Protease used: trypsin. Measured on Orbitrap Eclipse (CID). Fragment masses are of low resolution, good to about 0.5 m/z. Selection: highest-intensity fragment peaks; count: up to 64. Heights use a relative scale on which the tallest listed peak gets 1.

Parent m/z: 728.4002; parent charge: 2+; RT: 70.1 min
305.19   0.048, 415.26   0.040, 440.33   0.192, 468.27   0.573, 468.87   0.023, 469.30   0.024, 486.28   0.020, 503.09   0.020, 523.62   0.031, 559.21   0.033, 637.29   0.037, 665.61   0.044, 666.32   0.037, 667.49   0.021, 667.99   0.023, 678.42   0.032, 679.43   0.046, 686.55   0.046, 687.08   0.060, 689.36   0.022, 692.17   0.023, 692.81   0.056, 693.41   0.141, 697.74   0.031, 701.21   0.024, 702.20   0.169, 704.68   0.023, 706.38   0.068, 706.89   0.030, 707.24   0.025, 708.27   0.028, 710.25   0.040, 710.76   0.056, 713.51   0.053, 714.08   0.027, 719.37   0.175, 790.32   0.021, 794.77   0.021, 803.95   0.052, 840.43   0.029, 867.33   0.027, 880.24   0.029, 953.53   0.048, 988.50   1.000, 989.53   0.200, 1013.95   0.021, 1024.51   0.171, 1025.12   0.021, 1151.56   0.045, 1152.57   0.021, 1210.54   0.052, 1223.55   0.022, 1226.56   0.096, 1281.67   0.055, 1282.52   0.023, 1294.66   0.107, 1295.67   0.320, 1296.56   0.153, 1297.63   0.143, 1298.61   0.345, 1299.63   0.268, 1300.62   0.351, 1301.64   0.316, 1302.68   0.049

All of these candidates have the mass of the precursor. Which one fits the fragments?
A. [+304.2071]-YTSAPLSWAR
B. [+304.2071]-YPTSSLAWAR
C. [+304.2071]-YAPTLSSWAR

Choice B ([+304.2071]-YPTSSLAWAR).

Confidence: confident, 99%
What each peak is: 415.26: y3-NH3; 440.33: a1; 468.27: b1; 666.32: b3; 667.49: b3 isotope; 719.37: precursor-H2O++; 790.32: y7; 840.43: b5; 953.53: b6; 988.50: y9; 989.53: y9 isotope; 1024.51: b7; 1210.54: b8; 1281.67: b9; 1282.52: b9 isotope